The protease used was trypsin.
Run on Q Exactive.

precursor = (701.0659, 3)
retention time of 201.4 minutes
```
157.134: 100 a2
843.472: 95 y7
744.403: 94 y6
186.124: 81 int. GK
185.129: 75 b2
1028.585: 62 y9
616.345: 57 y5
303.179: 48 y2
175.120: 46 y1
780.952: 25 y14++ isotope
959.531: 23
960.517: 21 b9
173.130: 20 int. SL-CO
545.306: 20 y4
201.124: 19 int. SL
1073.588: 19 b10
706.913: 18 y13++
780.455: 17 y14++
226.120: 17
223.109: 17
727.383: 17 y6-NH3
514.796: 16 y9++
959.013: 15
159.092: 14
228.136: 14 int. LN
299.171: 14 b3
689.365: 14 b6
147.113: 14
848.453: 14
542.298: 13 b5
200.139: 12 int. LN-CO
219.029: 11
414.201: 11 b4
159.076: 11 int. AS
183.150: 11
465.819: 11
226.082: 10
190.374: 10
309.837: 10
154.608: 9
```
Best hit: ALNDKFASLIGKVQALEQR (almost certain)
Chemical formula: C93H157N27O28
Calculated monoisotopic mass: 2100.1691 Da
Matched intensity: 83%
Measured neutral mass: 2100.176 Da